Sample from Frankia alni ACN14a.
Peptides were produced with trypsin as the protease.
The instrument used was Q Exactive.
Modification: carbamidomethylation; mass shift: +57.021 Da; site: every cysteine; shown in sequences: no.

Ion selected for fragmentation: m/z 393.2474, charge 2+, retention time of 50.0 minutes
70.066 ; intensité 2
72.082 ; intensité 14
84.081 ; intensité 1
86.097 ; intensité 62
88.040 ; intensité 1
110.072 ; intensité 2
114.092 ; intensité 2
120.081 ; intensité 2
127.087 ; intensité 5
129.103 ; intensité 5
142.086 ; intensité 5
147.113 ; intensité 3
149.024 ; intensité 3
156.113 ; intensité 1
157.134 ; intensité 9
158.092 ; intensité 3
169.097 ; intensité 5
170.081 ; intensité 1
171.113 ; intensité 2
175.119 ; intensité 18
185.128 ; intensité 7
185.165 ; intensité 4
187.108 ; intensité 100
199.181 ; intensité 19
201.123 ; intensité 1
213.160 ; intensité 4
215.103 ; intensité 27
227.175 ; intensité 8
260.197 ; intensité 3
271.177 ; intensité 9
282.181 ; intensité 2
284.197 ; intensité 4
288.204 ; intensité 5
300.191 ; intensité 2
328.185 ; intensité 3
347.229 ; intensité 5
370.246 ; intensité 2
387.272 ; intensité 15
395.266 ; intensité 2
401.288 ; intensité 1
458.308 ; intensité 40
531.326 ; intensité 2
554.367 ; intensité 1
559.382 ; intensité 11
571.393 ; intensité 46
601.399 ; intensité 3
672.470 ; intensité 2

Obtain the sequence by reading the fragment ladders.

For precursor m/z 393.2474 and charge 2+: neutral mass 784.480 Da.

y series, read from the C-terminus, beginning at water plus a proton (19.018):
y1 175.119: +156.101 = R
y2 288.204: +113.085 = L/I
y3 387.272: +99.068 = V
y4 458.308: +71.036 = A
y5 571.393: +113.085 = L/I
End of the y ladder to MH+: 214.09 = possibly D + V

Reading the b ions from the N-terminus, with a proton (1.007) as the start:
b2 215.103: +214.096 = possibly D + V
b3 328.185: +113.082 = L/I

Together the steps give {214.096}LAVLR, with each open stretch written as its mass. Each L may be isoleucine.

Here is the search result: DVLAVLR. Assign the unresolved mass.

214.096 Da is DV, whose residues add up to 214.095.
Its calculated mass is 784.481 Da, and the precursor gives 784.480.

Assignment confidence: 99%
Interpreted peaks: 187.108 -> a2, 86.097 -> immonium L/I, 571.393 -> y5, 458.308 -> y4, 215.103 -> b2, 175.119 -> y1, 387.272 -> y3, 72.082 -> immonium V, 157.134 -> LA-CO internal, 271.177 -> y2-NH3, 185.128 -> LA internal, 288.204 -> y2, 213.160 -> VL internal, 185.165 -> VL-CO internal, 284.197 -> VLA internal, 328.185 -> b3, 158.092 -> y1-NH3, 300.191 -> a3, 171.113 -> AV internal, 370.246 -> y3-NH3, 88.040 -> a1, 554.367 -> y5-NH3